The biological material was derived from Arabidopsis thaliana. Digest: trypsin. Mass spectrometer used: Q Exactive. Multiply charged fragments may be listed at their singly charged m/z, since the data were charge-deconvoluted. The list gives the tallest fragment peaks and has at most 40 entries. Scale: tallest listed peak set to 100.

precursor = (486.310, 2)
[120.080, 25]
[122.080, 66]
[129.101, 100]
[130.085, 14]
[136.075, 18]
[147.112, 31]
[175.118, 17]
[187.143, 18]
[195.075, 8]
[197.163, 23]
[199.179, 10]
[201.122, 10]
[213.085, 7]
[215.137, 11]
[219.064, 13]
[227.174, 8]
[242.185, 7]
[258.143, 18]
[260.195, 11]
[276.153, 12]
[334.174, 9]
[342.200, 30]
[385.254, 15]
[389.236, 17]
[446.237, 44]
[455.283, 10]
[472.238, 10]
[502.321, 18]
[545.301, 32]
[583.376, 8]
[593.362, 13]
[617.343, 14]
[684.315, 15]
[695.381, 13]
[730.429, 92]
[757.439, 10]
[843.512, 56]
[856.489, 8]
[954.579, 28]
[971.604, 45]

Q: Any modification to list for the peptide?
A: No, there is none to report.

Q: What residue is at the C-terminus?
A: Lysine [K].

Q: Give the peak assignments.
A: [(147.112, "y1"), (276.153, "y2"), (389.236, "y3"), (502.321, "y4"), (617.343, "y5"), (730.429, "y6"), (843.512, "y7"), (242.185, "b2"), (583.376, "b5"), (129.101, "y1-H2O"), (130.085, "y1-NH3"), (258.143, "y2-H2O"), (971.604, "precursor"), (342.200, "int. ILD"), (455.283, "int. ILDI")]

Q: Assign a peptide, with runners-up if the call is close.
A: KILDILEK
Match confidence: 99%

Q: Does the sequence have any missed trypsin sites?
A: The peptide has 1, after K1.